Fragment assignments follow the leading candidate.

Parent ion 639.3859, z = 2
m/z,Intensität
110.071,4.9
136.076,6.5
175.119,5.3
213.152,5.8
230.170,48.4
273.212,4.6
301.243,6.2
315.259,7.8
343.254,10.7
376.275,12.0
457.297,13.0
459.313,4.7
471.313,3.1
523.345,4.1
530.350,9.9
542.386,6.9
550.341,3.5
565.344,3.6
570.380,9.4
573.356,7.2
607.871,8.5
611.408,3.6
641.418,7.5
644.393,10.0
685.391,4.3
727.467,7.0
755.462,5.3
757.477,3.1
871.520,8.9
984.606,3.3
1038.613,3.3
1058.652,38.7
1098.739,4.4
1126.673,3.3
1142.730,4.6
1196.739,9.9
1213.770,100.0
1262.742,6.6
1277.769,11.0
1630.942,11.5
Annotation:
230.170 cleaved tag
457.297 b2
376.275 y1
1277.769 precursor
343.254 b1
644.393 y4-CH4SO
570.380 b3
871.520 y6-CH4SO
315.259 a1
641.418 b4
573.356 y3-CH4SO
727.467 a5
542.386 a3
755.462 b5
459.313 y2-CH4SO
757.477 y5-CH4SO
Call: [TMT6plex]-LNIANM[Oxidation]K[TMT6plex], confident, 99%
Error: -0.5 ppm; Matched intensity: 40%; Protein match: Adaptin ear-binding coat-associated protein 2 (NECAP2, Q9NVZ3); Position in protein: 160-166; Stretches of unproven order: none

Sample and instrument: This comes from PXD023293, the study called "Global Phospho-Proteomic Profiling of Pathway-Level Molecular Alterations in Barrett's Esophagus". This sample is of Homo sapiens origin. Recorded for this sample: material: esophageal biopsy; multiplexed: Barrett's esophagus, paired adjacent normal and non-Barrett's control biopsies. Cleaved with trypsin. The measurements were made on Q Exactive HF-X. The peak lists were processed by MaxQuant, which moves fragments of known charge to their 1+ m/z.